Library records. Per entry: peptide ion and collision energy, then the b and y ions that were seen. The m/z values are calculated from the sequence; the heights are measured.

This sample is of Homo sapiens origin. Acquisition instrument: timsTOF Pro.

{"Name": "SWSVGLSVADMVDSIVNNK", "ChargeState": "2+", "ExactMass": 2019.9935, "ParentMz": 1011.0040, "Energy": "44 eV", "ms2": [[460.219,689,"b4"],[474.267,169,"y4"],[517.241,760,"b5"],[674.383,844,"y6"],[717.357,886,"b7"],[816.425,535,"b8"],[888.479,999,"y8"],[1002.489,732,"b10"],[1134.546,436,"y10"],[1205.583,703,"y11"],[1304.651,338,"y12"],[1391.683,605,"y13"]]}

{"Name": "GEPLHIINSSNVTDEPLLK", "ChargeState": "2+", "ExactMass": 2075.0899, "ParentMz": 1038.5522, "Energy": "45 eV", "ms2": [[470.334,999,"y4"],[534.267,758,"b5"],[647.351,775,"b6"],[760.435,723,"b7"],[815.451,327,"y7"],[1202.626,508,"y11"],[1362.701,86,"b13"],[1477.728,680,"b14"],[1542.837,534,"y14"]]}

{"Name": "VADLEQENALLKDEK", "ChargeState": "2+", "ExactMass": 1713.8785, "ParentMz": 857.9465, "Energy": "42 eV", "ms2": [[286.140,909,"b3"],[391.182,999,"y3"],[399.224,686,"b4"],[519.277,427,"y4"],[632.361,229,"y5"],[656.325,596,"b6"],[785.368,403,"b7"],[816.483,331,"y7"],[930.525,445,"y8"],[970.448,596,"b9"],[1059.568,331,"y9"],[1083.532,541,"b10"],[1187.627,337,"y10"],[1316.669,463,"y11"],[1568.780,379,"b14"]]}

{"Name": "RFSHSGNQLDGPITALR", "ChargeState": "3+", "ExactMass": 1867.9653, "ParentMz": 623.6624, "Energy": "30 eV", "ms2": [[391.209,255,"b3"],[393.686,999,"b7++"],[421.740,560,"y8++"],[457.715,445,"b8++"],[460.288,560,"y4"],[514.257,64,"b9++"],[528.268,496,"b4"],[571.771,554,"b10++"],[573.372,503,"y5"],[600.281,853,"b11++"],[615.300,598,"b5"],[670.425,363,"y6"],[672.321,261,"b6"],[727.446,433,"y7"],[739.889,744,"y14++"],[786.364,191,"b7"],[842.473,630,"y8"],[914.423,439,"b8"],[955.557,216,"y9"],[1083.616,255,"y10"],[1142.534,267,"b10"],[1197.659,535,"y11"]]}

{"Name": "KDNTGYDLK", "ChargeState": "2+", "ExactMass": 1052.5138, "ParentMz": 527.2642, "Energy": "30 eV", "ms2": [[260.197,656,"y2"],[459.220,929,"b4"],[516.241,593,"b5"],[595.309,773,"y5"],[679.305,999,"b6"],[696.356,468,"y6"],[794.332,398,"b7"],[810.399,788,"y7"],[907.416,180,"b8"],[925.426,421,"y8"]]}

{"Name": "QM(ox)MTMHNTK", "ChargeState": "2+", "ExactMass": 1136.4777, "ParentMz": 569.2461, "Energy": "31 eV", "ms2": [[362.203,679,"y3"],[499.262,999,"y4"],[630.303,760,"y5"],[731.350,440,"y6"],[862.391,867,"y7"]]}